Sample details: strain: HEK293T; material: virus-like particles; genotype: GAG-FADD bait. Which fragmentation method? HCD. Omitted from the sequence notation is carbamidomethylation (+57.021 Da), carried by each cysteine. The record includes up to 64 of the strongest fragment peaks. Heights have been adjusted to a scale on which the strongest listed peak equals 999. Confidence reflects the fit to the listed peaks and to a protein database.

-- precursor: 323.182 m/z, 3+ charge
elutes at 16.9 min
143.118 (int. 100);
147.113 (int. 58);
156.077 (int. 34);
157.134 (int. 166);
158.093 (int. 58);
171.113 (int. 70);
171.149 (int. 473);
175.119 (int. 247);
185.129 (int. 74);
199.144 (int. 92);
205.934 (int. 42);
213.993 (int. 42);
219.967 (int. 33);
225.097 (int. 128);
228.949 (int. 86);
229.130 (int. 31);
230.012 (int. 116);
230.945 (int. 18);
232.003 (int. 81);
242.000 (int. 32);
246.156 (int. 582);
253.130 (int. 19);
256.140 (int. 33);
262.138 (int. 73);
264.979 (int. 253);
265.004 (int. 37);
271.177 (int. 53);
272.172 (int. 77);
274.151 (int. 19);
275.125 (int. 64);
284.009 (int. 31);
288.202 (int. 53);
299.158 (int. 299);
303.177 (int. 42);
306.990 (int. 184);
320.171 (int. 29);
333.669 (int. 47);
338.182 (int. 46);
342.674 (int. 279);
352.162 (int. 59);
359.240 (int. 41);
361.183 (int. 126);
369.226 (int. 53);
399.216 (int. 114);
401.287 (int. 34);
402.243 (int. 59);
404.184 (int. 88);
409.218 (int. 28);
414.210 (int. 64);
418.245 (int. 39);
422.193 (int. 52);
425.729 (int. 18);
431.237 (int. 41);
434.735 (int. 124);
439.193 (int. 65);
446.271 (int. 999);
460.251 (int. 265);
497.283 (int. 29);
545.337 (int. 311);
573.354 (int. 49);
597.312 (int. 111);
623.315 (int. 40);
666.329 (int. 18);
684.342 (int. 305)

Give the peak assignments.
- 175.12: y(1)
- 246.16: y(2)
- 361.18: y(3)
- 460.25: y(4)
- 597.31: y(5)
- 299.16: y(5)^2
- 684.34: y(6)
- 342.67: y(6)^2
- 399.22: y(7)^2
- 434.74: y(8)^2
- 171.11: b(2)
- 158.09: y(1)-NH3
- 229.13: y(2)-NH3
- 666.33: y(6)-H2O
- 333.67: y(6)-H2O^2
- 425.73: y(8)-H2O^2
- 143.12: a(2)
- 320.17: int(LSH-H2O)
- 338.18: int(LSH)
- 352.16: int(HVD)
- 409.22: int(ALSH)
- 439.19: int(SHVD)

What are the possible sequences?
1. VALSHVDAR, probability 0.99

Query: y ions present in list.
y1, y2, y3, y4, y5, y6, y7 and y8.